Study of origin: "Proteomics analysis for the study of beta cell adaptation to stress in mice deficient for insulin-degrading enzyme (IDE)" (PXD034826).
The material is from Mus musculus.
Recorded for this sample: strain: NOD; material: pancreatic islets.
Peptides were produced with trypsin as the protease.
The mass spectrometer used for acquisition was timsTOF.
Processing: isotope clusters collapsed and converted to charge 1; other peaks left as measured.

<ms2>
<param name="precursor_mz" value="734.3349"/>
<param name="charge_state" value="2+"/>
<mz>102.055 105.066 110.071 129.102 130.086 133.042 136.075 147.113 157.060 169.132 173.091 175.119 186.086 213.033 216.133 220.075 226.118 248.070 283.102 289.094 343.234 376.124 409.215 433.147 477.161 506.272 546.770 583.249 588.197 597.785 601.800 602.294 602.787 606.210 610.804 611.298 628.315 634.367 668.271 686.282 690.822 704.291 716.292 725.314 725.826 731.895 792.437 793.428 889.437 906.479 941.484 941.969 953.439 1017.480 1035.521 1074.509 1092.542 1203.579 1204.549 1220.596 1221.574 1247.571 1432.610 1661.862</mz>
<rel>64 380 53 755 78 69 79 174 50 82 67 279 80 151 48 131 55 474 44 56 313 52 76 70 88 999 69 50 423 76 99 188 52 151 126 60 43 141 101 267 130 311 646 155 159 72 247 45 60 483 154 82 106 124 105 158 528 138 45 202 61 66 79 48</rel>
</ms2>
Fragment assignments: y1+ at 175.119, y3+ at 409.215, y4+ at 506.272, y5+ at 634.367, y7+ at 792.437, y8+ at 906.479, y9+ at 1035.521, y10+ at 1092.542, y10++ at 546.770, y11+ at 1220.596, y11++ at 610.804, y12++ at 690.822, b2+ at 248.070, b3+ at 376.124, b4+ at 433.147, y11-NH3+ at 1203.579, y11-H2O++ at 601.800, y11-NH3++ at 602.294, a2+ at 220.075, precursor-NH3++ at 725.826, int. QG at 186.086, int. C(+57.02)Q at 289.094, imm(E) at 102.055, imm(C(cam)) at 133.042
Proposed peptides:
  SC(+57.02)QGENGTKPSFR (0.99)
Error: -1.3 ppm
Explained intensity: 46%
Cleavages seen: 10 of 12
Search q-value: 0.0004
Source protein: Glucose-6-phosphatase 2 (G6pc2, Q9Z186)